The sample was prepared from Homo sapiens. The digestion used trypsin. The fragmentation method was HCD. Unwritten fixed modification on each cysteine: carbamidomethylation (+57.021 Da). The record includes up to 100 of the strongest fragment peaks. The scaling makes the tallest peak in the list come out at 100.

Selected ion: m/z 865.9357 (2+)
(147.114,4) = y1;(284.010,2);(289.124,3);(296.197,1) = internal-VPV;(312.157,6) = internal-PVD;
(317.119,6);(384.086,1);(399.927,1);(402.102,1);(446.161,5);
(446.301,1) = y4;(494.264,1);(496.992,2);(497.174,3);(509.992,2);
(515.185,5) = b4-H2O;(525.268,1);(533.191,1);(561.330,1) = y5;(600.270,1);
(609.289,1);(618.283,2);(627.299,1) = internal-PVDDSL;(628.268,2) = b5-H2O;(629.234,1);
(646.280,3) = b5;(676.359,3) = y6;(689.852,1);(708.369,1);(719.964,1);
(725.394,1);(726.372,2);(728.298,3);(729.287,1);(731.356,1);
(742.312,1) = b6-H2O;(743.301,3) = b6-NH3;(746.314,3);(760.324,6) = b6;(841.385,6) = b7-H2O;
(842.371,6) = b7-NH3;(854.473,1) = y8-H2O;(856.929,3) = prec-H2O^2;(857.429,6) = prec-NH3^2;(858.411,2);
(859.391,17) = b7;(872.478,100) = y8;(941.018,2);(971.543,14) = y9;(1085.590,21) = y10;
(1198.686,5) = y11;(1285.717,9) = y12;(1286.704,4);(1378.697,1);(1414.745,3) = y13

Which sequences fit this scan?
(+43.01)-ICESLNVPVDDSLVK - 90%

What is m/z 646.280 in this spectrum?
m/z 646.280 is due to b5, that is, the first 5 residues (ICESL), charge 1+.

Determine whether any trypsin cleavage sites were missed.
Missed sites: 0.